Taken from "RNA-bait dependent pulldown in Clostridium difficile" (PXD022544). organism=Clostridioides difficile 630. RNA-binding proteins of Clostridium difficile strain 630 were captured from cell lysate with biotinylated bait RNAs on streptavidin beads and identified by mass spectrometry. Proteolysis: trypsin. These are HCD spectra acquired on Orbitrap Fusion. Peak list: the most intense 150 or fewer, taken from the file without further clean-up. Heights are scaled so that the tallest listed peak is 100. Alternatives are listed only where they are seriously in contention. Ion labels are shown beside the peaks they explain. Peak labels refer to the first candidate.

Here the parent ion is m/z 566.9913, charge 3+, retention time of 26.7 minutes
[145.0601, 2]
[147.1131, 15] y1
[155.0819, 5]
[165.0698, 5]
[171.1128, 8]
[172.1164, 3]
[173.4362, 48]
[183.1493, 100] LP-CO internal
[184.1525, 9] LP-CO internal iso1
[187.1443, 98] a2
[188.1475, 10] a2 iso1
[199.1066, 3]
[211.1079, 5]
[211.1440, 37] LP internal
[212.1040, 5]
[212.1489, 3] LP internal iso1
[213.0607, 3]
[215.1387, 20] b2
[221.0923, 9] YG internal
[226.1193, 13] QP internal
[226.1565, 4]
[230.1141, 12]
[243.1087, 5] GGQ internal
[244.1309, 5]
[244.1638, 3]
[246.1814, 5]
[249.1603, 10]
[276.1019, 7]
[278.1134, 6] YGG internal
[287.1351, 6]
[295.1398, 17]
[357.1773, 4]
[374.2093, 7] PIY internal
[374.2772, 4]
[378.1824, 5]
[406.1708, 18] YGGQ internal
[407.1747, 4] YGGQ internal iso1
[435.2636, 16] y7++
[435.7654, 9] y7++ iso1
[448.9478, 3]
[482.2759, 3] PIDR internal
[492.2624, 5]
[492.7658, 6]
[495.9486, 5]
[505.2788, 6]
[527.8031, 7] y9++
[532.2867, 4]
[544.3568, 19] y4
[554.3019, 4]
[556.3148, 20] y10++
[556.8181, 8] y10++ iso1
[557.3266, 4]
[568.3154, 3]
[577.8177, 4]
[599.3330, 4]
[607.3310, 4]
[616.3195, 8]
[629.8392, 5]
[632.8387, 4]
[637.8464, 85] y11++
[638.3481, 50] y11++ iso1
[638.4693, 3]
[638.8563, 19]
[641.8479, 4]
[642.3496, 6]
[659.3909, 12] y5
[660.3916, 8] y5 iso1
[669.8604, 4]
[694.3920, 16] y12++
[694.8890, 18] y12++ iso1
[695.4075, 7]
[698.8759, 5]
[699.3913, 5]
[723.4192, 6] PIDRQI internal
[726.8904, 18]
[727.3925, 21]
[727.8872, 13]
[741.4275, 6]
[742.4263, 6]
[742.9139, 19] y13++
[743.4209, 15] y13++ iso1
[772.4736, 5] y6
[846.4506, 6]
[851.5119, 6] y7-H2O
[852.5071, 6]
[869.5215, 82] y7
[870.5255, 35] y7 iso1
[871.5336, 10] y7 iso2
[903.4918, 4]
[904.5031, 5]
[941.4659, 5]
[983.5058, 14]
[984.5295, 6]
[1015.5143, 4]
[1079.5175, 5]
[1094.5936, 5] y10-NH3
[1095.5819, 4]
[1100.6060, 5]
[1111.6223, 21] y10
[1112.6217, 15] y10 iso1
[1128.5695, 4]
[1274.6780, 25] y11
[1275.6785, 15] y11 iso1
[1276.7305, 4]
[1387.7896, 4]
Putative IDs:
* TLPIYGGQPIDRQIK: 99%
Elemental formula: C77H127N21O22
Calculated mass: 1697.9465 Da
Precursor mass error: +3.3 ppm
Matched intensity: 67%
Cleavages seen: 10 of 14
Protein's organism: Clostridioides difficile
Precursor neutral mass: 1697.952 Da
Residues whose order the peaks leave open: T1-L2, G7-Q8, R12-I14